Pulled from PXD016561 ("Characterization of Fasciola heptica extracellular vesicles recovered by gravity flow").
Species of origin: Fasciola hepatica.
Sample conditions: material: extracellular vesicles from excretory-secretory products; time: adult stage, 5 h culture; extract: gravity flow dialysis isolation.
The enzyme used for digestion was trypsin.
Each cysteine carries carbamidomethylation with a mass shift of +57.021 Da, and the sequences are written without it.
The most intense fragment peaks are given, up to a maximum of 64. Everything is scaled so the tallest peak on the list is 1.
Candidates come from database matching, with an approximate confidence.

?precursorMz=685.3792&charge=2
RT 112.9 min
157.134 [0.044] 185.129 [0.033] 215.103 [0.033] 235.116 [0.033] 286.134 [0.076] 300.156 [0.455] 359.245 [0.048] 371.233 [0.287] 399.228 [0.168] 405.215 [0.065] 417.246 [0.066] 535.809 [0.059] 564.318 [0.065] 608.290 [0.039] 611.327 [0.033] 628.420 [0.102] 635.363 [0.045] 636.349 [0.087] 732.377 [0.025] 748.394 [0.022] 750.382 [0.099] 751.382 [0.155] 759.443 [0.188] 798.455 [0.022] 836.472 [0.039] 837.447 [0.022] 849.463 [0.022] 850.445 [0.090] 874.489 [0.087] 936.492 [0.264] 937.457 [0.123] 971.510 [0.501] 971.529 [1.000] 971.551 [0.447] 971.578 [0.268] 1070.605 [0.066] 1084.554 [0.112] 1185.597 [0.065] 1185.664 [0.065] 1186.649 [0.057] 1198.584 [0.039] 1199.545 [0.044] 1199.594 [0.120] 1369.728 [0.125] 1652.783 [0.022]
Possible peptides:
1. LADVPDMGLVALR: confident
Modifications: none
Theoretical neutral mass: 1368.7435 Da
Precursor mass error: +0.2 ppm
Bond coverage: 7 of 12
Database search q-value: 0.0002
From protein: long-chain-fatty-acid--CoA ligase (D915_000766, A0A4E0RKK4)
Observed mass: 1368.744 Da
Order not fixed by the main ion series: L1-A2, G8-V10, A11-R13
Peak annotations: 971.53 is y(9)+ | 300.16 is b(3)+ | 371.23 is a(4)+ | 759.44 is y(7)+ | 399.23 is b(4)+ | 628.42 is y(6)+ | 874.49 is y(8)+ | 1070.61 is y(10)+ | 535.81 is y(10)++ | 359.25 is y(3)+ | 157.13 is a(2)+ | 185.13 is b(2)+
Another precursor seems to contribute: VADFSVDAFIER [z=2] - 417.25 is y(3)+ | 564.32 is y(4)+ | 750.38 is y(6)+ | 1198.58 is y(10)+